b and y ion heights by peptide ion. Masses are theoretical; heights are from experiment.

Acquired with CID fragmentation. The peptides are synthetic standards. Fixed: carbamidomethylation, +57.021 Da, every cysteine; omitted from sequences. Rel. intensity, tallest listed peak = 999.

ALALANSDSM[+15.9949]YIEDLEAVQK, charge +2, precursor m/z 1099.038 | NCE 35
369.2496 (40) (b4)
374.2398 (140) (y3)
440.2867 (110) (b5)
445.2769 (370) (y4)
554.3297 (70) (b6)
574.3195 (290) (y5)
641.3617 (60) (b7)
687.4036 (220) (y6)
721.3476 (20) (y12++)
756.3887 (140) (b8)
802.4305 (470) (y7)
822.3771 (20) (y14++)
843.4207 (40) (b9)
879.3986 (70) (y15++)
914.9171 (120) (y16++)
931.4731 (999) (y8)
971.4592 (340) (y17++)
990.4561 (110) (b10)
1006.9777 (240) (y18++)
1044.5571 (519) (y9)
1063.5198 (50) (y19++)
1153.5194 (170) (b11)
1207.6205 (519) (y10)
1266.6035 (310) (b12)
1354.6559 (230) (y11)
1395.6461 (190) (b13)
1441.6879 (380) (y12)
1510.6730 (120) (b14)
1556.7148 (310) (y13)
1623.7571 (140) (b15)
1643.7469 (370) (y14)
1752.7997 (170) (b16)
1757.7898 (380) (y15)
1823.8368 (110) (b17)
1828.8269 (190) (y16)
1922.9052 (190) (b18)

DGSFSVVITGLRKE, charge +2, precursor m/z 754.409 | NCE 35
260.0877 (30) (b3)
276.1554 (50) (y2)
407.1561 (20) (b4)
432.2565 (130) (y3)
458.2847 (60) (y8++)
494.1881 (40) (b5)
507.8189 (40) (y9++)
545.3406 (90) (y4)
551.3350 (130) (y10++)
593.2566 (70) (b6)
602.3621 (509) (y5)
616.8353 (20) (b12++)
624.8691 (160) (y11++)
668.3852 (80) (y12++)
680.8828 (40) (b13++)
692.3250 (120) (b7)
696.8959 (999) (y13++)
703.4097 (819) (y6)
805.4091 (40) (b8)
816.4938 (899) (y7)
906.4567 (40) (b9)
915.5622 (999) (y8)
963.4782 (10) (b10)
1014.6306 (240) (y9)
1076.5623 (20) (b11)
1101.6626 (230) (y10)
1232.6633 (150) (b12)
1248.7311 (30) (y11)
1360.7583 (20) (b13)

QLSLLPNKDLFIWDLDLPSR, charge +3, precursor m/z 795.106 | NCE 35
242.1499 (43) (b2)
262.1510 (87) (y2)
359.2037 (782) (y3)
442.2660 (87) (b4)
472.2878 (565) (y4)
501.2562 (174) (y8++)
505.2875 (43) (b9++)
555.3501 (434) (b5)
557.7982 (130) (y9++)
561.8295 (130) (b10++)
587.3148 (869) (y5)
631.3324 (130) (y10++)
635.3637 (348) (b11++)
652.4028 (87) (b6)
687.8745 (87) (y11++)
691.9058 (608) (b12++)
700.3988 (434) (y6)
745.3879 (174) (y12++)
766.4457 (217) (b7)
784.9454 (999) (b13++)
815.4258 (652) (y7)
842.4589 (478) (b14++)
894.5407 (130) (b8)
899.0009 (391) (b15++)
914.9832 (217) (y15++)
956.5144 (825) (b16++)
971.5253 (261) (y16++)
1001.5051 (999) (y8)
1009.5677 (87) (b9)
1013.0564 (999) (b17++)
1028.0673 (174) (y17++)
1061.5828 (956) (b18++)
1071.5834 (391) (y18++)
1105.0988 (434) (b19++)
1114.5891 (174) (y9)
1122.6517 (130) (b10)
1128.1254 (130) (y19++)
1269.7201 (174) (b11)
1382.8042 (174) (b12)

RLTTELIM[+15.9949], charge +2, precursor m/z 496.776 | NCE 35
166.0532 (350) (y1)
279.1373 (220) (y2)
357.7109 (20) (b6++)
371.2401 (20) (b3)
392.2214 (70) (y3)
414.2529 (50) (b7++)
472.2878 (30) (b4)
521.2640 (20) (y4)
601.3304 (100) (b5)
622.3116 (20) (y5)
714.4145 (300) (b6)
827.4985 (999) (b7)